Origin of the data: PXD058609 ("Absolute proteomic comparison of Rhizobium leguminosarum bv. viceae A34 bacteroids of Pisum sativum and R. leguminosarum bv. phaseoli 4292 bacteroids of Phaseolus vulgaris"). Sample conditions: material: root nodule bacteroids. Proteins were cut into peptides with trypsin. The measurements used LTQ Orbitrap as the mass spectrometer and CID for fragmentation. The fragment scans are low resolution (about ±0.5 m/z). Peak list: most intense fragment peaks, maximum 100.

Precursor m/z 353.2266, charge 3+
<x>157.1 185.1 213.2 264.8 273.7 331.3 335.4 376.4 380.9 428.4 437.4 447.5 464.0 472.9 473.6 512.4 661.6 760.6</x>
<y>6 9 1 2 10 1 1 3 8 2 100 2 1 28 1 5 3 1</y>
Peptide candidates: {"LAIVDVATKK": 0.99}
Mods: none
Molecular formula: C48H88N12O14
Theoretical neutral mass: 1056.6543 Da
Bonds covered: 7 of 9
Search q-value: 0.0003
Protein match: Esterase-like activity of phytase family protein (E0H31_19530, A0A8G2MP63)
Residues: 124-133
Measured neutral mass: 1056.658 Da
Peak labels: 437.4 y8²⁺; 472.9 y9²⁺; 273.7 y5²⁺; 185.1 b2; 380.9 y7²⁺; 512.4 b5; 661.6 y6; 376.4 y3; 428.4 y8-H2O²⁺; 447.5 y4; 760.6 y7